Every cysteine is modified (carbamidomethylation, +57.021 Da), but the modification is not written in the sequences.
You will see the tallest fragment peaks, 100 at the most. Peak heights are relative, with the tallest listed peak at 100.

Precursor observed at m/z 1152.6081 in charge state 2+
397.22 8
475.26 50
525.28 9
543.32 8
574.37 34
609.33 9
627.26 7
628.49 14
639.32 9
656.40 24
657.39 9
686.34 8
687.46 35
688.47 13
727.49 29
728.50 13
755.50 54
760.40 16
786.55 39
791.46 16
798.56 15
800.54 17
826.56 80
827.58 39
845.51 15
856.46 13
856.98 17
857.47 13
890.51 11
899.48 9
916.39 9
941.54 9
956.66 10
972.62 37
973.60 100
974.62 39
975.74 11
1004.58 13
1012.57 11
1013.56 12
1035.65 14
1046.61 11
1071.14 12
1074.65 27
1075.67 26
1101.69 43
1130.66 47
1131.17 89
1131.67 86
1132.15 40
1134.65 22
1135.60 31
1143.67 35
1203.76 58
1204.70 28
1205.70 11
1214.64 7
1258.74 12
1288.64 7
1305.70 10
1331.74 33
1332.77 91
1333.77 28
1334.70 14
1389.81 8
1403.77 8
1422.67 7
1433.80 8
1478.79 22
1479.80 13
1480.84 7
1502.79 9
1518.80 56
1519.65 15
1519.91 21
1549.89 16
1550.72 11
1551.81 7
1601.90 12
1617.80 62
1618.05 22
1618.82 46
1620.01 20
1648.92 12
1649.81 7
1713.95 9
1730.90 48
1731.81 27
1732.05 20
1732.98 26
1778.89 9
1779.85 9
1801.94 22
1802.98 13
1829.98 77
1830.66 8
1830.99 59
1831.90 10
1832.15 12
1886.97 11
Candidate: RTTPSIVAFTEEGEVLVGEAAK (99%)
Mass error: +0.3 ppm
Backbone bonds with an ion: 14 of 21
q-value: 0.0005
From protein: Chaperone protein DnaK (dnaK, A0A1E7YMD0)
Position in protein: 34-55
Neutral mass: 2303.202 Da
Order not fixed by the main ion series: R1-S5, E19-K22
Peaks accounted for:
- y5, 475.26
- b5-H2O, 525.28
- b5, 543.32
- y6, 574.37
- a6, 628.49
- b6-NH3, 639.32
- b6, 656.40
- b6 M+1, 657.39
- b13-H2O++, 686.34
- y7, 687.46
- y7 M+1, 688.47
- a7, 727.49
- b7, 755.50
- y8, 786.55
- a8, 798.56
- b8, 826.56
- b8 M+1, 827.58
- b9-NH3, 956.66
- y10, 972.62
- b9, 973.60
- b9 M+1, 974.62
- a10, 1046.61
- b10, 1074.65
- y11, 1101.69
- precursor-H2O++, 1143.67
- b11, 1203.76
- b11 M+1, 1204.70
- y13, 1331.74
- b12, 1332.77
- b12 M+1, 1333.77
- b13, 1389.81
- y14, 1478.79
- y14 M+1, 1479.80
- b14, 1518.80
- b14 M+1, 1519.65
- y15, 1549.89
- y15 M+1, 1550.72
- b15, 1617.80
- y16, 1648.92
- y16 M+1, 1649.81
- b16-NH3, 1713.95
- b16, 1730.90
- b16 M+1, 1731.81
- b17, 1829.98
- b18, 1886.97

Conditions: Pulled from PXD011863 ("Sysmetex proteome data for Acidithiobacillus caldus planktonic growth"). The sample comes from Acidithiobacillus caldus. Experimental condition: material: planktonic cells. Cleavage enzyme: trypsin. Acquisition was done on LTQ Orbitrap Elite. Low-resolution MS/MS; allow 0.5 m/z on fragment masses.